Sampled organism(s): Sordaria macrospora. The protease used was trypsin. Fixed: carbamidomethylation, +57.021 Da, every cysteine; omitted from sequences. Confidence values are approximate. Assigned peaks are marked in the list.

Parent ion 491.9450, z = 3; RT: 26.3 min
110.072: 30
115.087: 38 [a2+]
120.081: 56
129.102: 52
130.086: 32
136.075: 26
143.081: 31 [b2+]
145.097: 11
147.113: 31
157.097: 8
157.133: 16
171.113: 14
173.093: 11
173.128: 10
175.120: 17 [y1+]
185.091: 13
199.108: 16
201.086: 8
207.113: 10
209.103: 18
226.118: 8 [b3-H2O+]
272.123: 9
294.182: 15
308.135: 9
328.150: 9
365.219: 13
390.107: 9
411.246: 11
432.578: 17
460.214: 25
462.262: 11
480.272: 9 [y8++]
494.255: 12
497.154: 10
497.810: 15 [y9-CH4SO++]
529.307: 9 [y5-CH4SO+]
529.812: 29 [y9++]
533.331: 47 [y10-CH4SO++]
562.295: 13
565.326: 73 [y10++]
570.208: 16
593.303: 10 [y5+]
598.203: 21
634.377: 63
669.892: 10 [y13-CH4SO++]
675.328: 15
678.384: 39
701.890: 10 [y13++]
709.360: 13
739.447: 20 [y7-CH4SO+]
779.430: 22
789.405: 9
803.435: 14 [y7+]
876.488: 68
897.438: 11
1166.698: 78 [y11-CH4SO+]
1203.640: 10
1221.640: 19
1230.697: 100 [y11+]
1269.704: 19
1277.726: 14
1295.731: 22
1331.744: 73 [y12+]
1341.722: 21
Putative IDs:
1. AATTAVRPITGM(+15.99)LR - near certain, 99%
Modified residues: oxidation on M12; Mass error: -0.1 ppm; Explained intensity: 39%; Bond coverage: 9 of 13; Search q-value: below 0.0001; Protein's organism: Sordaria macrospora; Precursor neutral mass: 1472.813 Da